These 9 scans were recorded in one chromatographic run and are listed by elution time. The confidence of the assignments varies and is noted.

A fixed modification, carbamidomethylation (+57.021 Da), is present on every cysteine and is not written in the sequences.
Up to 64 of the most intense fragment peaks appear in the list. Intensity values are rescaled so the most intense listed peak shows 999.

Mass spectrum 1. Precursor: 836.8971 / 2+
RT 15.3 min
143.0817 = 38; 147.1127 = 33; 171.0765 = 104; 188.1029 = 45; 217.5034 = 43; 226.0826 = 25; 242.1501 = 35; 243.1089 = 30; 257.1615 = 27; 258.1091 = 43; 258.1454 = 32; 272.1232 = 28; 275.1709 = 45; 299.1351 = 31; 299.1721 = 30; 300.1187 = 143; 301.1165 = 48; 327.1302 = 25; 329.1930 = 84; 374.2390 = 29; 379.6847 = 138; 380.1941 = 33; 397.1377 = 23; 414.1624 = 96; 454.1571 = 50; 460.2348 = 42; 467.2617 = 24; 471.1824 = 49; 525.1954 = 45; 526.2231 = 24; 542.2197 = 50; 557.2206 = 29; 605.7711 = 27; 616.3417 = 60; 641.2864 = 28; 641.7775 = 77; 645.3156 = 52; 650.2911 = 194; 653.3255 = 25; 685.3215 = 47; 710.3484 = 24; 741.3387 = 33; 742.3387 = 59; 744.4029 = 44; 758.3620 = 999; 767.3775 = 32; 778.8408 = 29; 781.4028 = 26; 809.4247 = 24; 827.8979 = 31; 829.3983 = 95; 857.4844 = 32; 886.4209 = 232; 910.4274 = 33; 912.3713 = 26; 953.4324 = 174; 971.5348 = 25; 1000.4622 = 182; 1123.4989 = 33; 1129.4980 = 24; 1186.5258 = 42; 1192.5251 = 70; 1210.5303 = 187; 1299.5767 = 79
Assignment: QSEENNNLQNQVQK (probable)
Molecular formula: C66H109N23O28
Marked peaks: 147.1127 -> y1; 188.1029 -> a2; 257.1615 -> y2-H2O; 258.1454 -> y2-NH3; 275.1709 -> y2; 327.1302 -> b3-H2O; 374.2390 -> y3; 616.3417 -> y5; 744.4029 -> y6; 827.8979 -> parent-H2O^2; 857.4844 -> y7; 912.3713 -> b8-NH3; 971.5348 -> y8; 1299.5767 -> b11

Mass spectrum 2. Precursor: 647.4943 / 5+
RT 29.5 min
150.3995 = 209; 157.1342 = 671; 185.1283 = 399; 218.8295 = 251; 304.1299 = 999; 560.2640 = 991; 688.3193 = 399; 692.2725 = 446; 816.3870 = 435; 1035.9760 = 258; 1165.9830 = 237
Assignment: LAEASHTCGRPPEDFCPHVGAQGAGAPCQR (possible)
Marked peaks: 157.1342 -> a2; 185.1283 -> b2; 560.2640 -> y4; 688.3193 -> y6; 816.3870 -> y8

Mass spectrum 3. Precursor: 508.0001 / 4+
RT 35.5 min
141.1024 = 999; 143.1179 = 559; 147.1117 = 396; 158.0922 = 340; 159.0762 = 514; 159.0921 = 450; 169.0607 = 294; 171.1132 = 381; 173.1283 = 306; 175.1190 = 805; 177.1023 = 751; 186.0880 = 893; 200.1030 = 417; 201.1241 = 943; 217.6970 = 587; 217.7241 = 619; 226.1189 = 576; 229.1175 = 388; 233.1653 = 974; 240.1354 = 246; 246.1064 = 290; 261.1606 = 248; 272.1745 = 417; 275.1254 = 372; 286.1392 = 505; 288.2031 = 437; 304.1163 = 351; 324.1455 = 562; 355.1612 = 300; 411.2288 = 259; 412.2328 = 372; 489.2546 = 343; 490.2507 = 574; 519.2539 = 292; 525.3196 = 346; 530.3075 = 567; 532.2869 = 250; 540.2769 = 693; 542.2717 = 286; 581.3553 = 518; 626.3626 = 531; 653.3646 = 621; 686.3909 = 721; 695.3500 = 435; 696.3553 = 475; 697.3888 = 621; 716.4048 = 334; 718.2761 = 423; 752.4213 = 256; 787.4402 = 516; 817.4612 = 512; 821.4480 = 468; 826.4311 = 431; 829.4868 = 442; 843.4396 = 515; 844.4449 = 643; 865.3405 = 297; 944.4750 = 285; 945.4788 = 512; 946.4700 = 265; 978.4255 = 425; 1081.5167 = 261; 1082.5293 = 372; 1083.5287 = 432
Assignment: LFSSHDYGAPQEATLGAHK (probable)
Molecular formula: C90H133N25O29
Marked peaks: 147.1117 -> y1; 233.1653 -> a2; 261.1606 -> b2; 412.2328 -> y4; 525.3196 -> y5; 626.3626 -> y6; 697.3888 -> y7; 826.4311 -> y8; 978.4255 -> b9

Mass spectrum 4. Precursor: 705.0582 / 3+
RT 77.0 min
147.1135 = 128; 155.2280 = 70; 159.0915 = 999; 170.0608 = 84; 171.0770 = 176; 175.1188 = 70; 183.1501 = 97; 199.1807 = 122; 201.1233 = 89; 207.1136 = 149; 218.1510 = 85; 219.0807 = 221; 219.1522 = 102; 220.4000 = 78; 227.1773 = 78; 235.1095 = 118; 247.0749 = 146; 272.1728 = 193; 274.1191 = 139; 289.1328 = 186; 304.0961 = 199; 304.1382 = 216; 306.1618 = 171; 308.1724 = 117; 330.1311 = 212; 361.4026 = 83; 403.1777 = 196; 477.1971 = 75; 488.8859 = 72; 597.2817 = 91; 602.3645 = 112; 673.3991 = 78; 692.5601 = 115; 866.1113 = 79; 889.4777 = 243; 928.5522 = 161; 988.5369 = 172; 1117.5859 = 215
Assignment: IGHTGMPIQHIVENVVAVAK (probable)
Molecular formula: C94H157N27O26S
Marked peaks: 147.1135 -> y1; 201.1233 -> y2-NH3; 218.1510 -> y2; 308.1724 -> b3; 597.2817 -> b6; 928.5522 -> y9

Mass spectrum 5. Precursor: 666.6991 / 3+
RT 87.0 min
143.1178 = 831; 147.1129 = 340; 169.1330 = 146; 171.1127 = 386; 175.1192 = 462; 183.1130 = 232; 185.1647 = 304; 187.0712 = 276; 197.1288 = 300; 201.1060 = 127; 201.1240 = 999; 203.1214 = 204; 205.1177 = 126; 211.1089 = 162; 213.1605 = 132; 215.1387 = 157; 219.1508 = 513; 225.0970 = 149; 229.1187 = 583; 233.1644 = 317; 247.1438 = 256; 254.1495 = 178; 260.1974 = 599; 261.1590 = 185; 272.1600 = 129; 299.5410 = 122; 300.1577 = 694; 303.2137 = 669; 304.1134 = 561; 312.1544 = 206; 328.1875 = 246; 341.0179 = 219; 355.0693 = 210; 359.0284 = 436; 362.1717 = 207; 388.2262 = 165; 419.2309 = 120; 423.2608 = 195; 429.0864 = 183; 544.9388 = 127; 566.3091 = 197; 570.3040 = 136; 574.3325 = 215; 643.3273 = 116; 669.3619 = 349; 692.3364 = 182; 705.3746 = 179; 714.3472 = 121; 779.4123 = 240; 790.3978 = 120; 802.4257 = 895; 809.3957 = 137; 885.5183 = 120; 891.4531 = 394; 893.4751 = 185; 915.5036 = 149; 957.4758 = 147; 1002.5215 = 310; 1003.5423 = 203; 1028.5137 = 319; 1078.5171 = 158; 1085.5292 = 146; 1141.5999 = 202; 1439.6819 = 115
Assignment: EVVILFSAHSLPMSVVNR (confident)
Molecular formula: C90H148N24O25S
Marked peaks: 175.1192 -> y1; 201.1240 -> a2; 211.1089 -> b2-H2O; 229.1187 -> b2; 328.1875 -> b3; 388.2262 -> y3; 419.2309 -> int(LFSA); 423.2608 -> b4-H2O; 570.3040 -> y10^2; 574.3325 -> y5; 705.3746 -> y6; 779.4123 -> y14^2; 802.4257 -> y7; 915.5036 -> y8

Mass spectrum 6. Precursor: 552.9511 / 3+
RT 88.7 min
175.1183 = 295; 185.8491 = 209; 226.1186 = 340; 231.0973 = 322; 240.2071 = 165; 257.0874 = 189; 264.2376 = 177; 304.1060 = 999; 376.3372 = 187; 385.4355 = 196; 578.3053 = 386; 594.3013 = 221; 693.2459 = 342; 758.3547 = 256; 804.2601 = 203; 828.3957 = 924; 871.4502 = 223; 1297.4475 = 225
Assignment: TELPQFISYFQQR (probable)
Molecular formula: C77H113N19O22
Marked peaks: 175.1183 -> y1; 231.0973 -> b2; 578.3053 -> y4; 828.3957 -> y6

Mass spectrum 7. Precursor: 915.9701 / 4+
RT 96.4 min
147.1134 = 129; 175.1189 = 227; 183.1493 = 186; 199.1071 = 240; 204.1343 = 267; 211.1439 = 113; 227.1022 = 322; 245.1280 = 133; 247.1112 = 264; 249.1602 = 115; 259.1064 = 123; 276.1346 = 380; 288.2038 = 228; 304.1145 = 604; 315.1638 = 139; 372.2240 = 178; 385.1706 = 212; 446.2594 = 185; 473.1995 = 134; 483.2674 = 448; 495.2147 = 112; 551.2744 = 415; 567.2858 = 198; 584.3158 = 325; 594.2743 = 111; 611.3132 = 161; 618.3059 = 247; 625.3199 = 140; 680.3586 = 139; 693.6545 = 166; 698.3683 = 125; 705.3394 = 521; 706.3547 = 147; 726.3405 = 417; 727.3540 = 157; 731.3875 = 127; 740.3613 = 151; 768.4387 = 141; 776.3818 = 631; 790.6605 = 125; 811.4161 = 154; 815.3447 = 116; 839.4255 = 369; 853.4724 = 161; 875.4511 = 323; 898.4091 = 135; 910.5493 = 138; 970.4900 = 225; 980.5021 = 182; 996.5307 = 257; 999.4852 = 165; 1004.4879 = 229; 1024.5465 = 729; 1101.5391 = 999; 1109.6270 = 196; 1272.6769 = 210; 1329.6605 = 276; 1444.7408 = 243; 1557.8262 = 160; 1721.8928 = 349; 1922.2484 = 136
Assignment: GDRPGIDVTLPTGEVTLPGVSGNVDLPEVASGDLEGK (probable)
Molecular formula: C157H258N42O58
Marked peaks: 147.1134 -> y1; 204.1343 -> y2; 315.1638 -> y3-H2O; 385.1706 -> int(PTGE); 446.2594 -> y4; 551.2744 -> y11^2; 618.3059 -> y6; 705.3394 -> y7; 706.3547 -> y14-NH3^2; 776.3818 -> y8; 875.4511 -> y9; 970.4900 -> y20^2; 1004.4879 -> y10; 1024.5465 -> b10; 1101.5391 -> y11; 1329.6605 -> y13; 1721.8928 -> b17

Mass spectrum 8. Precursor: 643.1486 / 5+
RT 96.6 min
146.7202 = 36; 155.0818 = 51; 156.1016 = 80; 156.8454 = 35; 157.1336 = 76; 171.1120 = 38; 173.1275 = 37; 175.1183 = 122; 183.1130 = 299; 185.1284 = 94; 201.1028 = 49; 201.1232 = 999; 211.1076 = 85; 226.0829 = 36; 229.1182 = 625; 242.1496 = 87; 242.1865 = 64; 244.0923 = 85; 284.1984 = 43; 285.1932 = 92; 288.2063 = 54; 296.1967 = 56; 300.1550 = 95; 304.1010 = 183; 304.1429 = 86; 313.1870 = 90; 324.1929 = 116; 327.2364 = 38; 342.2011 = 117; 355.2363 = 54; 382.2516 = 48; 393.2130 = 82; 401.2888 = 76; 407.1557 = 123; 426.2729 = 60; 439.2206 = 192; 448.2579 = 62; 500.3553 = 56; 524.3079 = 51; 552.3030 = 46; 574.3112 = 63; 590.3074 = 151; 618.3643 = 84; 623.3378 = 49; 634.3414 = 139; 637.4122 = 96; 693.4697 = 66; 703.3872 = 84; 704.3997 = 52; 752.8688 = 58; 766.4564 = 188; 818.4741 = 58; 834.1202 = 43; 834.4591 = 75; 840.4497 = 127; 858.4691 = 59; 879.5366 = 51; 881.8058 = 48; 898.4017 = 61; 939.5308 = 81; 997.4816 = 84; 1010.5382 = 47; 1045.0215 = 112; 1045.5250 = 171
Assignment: EVLDIAAGLIKPGVTTEEIDHAVHLACIAR (probable)
Molecular formula: C141H235N39O44S
Marked peaks: 155.0818 -> int(PG); 157.1336 -> int(IA-CO); 171.1120 -> int(GL); 175.1183 -> y1; 185.1284 -> int(IA); 201.1232 -> a2; 211.1076 -> b2-H2O; 229.1182 -> b2; 242.1496 -> int(AGL); 242.1865 -> int(IK); 284.1984 -> int(GLI); 300.1550 -> int(DIA); 313.1870 -> int(IAAG); 324.1929 -> b3-H2O; 342.2011 -> b3; 355.2363 -> int(AGLI); 439.2206 -> b4-H2O; 552.3030 -> b5-H2O; 574.3112 -> y10^2; 590.3074 -> y5; 623.3378 -> b6-H2O; 703.3872 -> y6; 834.1202 -> y23^3; 834.4591 -> y23^3 iso1; 840.4497 -> y7; 939.5308 -> y8; 1045.0215 -> y19^2; 1045.5250 -> y19^2 iso1
Probable co-eluting peptide: LPGDVTEGEVISLGLPFGK, charge 3, m/z 643.35; its peaks: 448.2579 -> y4; 618.3643 -> y6; 818.4741 -> y8; 997.4816 -> b10

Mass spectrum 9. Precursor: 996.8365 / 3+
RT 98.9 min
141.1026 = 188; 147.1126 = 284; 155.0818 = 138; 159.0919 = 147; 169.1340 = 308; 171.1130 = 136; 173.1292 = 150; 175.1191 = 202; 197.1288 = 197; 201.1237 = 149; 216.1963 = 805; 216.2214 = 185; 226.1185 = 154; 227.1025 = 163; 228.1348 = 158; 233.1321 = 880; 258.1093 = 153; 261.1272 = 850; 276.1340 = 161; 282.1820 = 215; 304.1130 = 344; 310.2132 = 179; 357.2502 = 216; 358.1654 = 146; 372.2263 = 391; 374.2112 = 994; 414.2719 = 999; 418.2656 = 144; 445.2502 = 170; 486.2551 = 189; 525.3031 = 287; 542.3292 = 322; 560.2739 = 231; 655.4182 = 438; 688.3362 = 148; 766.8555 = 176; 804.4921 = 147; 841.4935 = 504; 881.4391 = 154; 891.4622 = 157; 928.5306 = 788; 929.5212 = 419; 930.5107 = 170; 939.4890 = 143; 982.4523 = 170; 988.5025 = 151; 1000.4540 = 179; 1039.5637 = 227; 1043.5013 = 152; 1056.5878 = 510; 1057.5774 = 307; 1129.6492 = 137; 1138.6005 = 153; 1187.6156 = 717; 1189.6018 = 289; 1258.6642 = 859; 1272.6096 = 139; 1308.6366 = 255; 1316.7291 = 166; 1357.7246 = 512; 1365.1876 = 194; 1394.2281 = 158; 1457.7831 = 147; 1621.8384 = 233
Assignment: M[Oxidation]LLADQGQSWKEEVVAMQSWLQGPLK (confident)
Molecular formula: C133H210N34O40S2
Marked peaks: 147.1126 -> y1; 155.0818 -> int(GP); 159.0919 -> imm W; 171.1130 -> int(VA); 197.1288 -> b2-CH4SO; 233.1321 -> a2; 261.1272 -> b2; 310.2132 -> b3-CH4SO; 357.2502 -> y3; 374.2112 -> b3; 414.2719 -> y4; 445.2502 -> b4; 486.2551 -> int(KEEV); 525.3031 -> y5-NH3; 542.3292 -> y5; 560.2739 -> b5; 655.4182 -> y6; 688.3362 -> b6; 766.8555 -> b13^2; 841.4935 -> y7; 928.5306 -> y8; 1039.5637 -> y9-NH3; 1056.5878 -> y9; 1187.6156 -> y10; 1258.6642 -> y11; 1357.7246 -> y12

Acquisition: The sample under study is from Bos taurus. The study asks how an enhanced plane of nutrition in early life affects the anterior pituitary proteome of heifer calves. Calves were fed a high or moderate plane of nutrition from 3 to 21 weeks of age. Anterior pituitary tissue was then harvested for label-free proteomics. Recorded for this sample: material: anterior pituitary; time: 21 weeks of age. Digest: trypsin. The instrument was Q Exactive HF, and the fragmentation method was HCD.